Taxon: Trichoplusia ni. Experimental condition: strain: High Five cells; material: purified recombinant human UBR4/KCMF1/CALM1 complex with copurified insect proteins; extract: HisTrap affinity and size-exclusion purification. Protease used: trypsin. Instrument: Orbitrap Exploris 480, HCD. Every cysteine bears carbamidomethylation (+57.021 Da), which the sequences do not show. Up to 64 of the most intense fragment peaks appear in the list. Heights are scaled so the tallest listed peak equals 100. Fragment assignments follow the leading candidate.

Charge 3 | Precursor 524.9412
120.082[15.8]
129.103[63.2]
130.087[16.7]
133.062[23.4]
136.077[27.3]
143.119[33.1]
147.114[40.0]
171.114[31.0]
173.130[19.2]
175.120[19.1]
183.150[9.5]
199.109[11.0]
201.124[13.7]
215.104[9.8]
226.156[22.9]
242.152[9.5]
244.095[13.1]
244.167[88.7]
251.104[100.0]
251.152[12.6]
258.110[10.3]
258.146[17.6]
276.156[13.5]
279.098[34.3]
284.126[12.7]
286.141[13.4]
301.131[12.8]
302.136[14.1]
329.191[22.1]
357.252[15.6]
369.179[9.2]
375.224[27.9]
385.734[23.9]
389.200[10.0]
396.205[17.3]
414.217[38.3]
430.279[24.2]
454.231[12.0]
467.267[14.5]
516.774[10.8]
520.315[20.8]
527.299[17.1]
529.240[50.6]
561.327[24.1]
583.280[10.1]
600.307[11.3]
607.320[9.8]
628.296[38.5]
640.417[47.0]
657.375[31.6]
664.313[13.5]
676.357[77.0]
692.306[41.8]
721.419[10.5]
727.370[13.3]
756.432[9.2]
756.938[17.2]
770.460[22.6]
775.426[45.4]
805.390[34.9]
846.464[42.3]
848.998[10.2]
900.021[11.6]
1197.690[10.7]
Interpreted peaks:
- y1 +K, 147.11
- y2 +E, 276.16
- y3 +V, 375.22
- y5 +SV, 561.33
- y6 +D, 676.36
- y7 +V, 775.43
- y8 +A, 846.46
- b2 +VD, 215.10
- b6, 628.30
- b7 +V, 727.37
- y1-H2O, 129.10
- y1-NH3, 130.09
- y2-H2O, 258.15
- y12-NH3++, 607.32
- a6, 600.31
- int. VDS-H2O, 284.13
- int. EGV, 286.14
- int. VDS, 302.14
Peptide candidates:
1. VDQEGVVAVDSVVEK (99%)
Mods: none
Elemental formula: C67H113N17O26
Monoisotopic mass: 1571.8043 Da
Mass error: -1.6 ppm
Order not shown by the fragments: V1-D2, Q3-V6, S11-V12